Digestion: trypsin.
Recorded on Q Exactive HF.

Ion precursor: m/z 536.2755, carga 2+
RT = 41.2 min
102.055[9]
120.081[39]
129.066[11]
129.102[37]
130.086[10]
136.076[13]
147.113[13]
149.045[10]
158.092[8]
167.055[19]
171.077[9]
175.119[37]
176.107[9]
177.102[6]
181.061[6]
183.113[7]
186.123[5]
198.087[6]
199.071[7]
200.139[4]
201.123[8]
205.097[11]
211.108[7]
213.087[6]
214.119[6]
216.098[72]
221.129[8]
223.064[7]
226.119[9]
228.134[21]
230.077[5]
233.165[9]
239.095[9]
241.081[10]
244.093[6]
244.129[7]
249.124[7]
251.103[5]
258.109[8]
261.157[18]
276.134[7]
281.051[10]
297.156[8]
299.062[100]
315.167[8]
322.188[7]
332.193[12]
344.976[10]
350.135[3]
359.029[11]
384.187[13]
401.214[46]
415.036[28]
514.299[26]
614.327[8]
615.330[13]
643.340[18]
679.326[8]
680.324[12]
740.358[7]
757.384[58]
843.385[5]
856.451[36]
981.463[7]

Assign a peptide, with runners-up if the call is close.
TNVNEIPER
Reliability: high, 99%

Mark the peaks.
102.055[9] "imm(E)"
120.081[39] "?"
129.066[11] "?"
129.102[37] "?"
130.086[10] "?"
136.076[13] "?"
147.113[13] "?"
149.045[10] "?"
158.092[8] "y1-NH3"
167.055[19] "?"
171.077[9] "?"
175.119[37] "y1"
176.107[9] "?"
177.102[6] "?"
181.061[6] "?"
183.113[7] "?"
186.123[5] "?"
198.087[6] "b2-H2O"
199.071[7] "b2-NH3"
200.139[4] "?"
201.123[8] "?"
205.097[11] "?"
211.108[7] "?"
213.087[6] "?"
214.119[6] "?"
216.098[72] "b2"
221.129[8] "?"
223.064[7] "?"
226.119[9] "?"
228.134[21] "?"
230.077[5] "?"
233.165[9] "?"
239.095[9] "?"
241.081[10] "?"
244.093[6] "?"
244.129[7] "?"
249.124[7] "?"
251.103[5] "?"
258.109[8] "?"
261.157[18] "?"
276.134[7] "?"
281.051[10] "?"
297.156[8] "b3-H2O"
299.062[100] "?"
315.167[8] "b3"
322.188[7] "?"
332.193[12] "?"
344.976[10] "?"
350.135[3] "?"
359.029[11] "?"
384.187[13] "y3-NH3"
401.214[46] "y3"
415.036[28] "?"
514.299[26] "y4"
614.327[8] "?"
615.330[13] "?"
643.340[18] "y5"
679.326[8] "?"
680.324[12] "?"
740.358[7] "y6-NH3"
757.384[58] "y6"
843.385[5] "?"
856.451[36] "y7"
981.463[7] "?"

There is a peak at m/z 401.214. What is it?
The annotation at m/z 401.214 is y3, which stands for the last 3 residues (PER), charge 1+.

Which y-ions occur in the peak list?
y1, y3, y4, y5, y6 and y7.

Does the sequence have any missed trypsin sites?
No, none.

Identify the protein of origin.
Hemicentin-1 (HMCN1, A0A2B4SKM3), residues 618 to 626.